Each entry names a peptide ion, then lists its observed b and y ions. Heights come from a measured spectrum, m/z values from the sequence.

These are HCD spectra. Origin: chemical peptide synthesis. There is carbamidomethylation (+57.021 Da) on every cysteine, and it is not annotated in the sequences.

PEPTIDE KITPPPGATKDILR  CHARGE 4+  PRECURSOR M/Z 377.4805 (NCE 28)
175.119 [160] [y1] 242.186 [16] [b2] 288.203 [64] [y2] 322.708 [17] [y5++] 343.234 [226] [b3] 356.545 [17] [y10+++] 373.232 [156] [y6++] 401.287 [78] [y3] 408.751 [53] [y7++] 437.261 [367] [y8++]
440.287 [316] [b4] 485.788 [1000] [y9++] 534.314 [96] [y10++] 537.340 [46] [b5] 644.409 [68] [y5] 745.457 [82] [y6] 816.494 [36] [y7] 873.515 [88] [y8]

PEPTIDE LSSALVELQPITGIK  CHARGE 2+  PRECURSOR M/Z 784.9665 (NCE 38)
147.113 [167] [y1] 201.123 [231] [b2] 260.197 [40] [y2] 288.155 [63] [b3] 317.218 [184] [y3] 359.193 [368] [b4] 418.266 [491] [y4] 472.277 [84] [b5] 531.350 [47] [y5] 571.345 [17] [b6]
628.403 [1000] [y6] 700.388 [12] [b7] 756.461 [73] [y7] 869.545 [148] [y8] 998.588 [256] [y9] 1097.656 [187] [y10] 1210.741 [39] [y11]

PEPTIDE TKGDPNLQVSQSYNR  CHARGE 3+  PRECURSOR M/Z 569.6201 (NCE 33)
175.119 [318] [y1] 230.150 [74] [b2] 307.151 [89] [b6++] 363.693 [257] [b7++] 402.198 [237] [b4] 427.722 [93] [b8++] 452.225 [157] [y3] 539.257 [598] [y4] 613.294 [564] [b6] 667.316 [379] [y5]
726.378 [340] [b7] 754.348 [1000] [y6] 853.416 [529] [y7] 854.437 [548] [b8] 981.475 [102] [y8]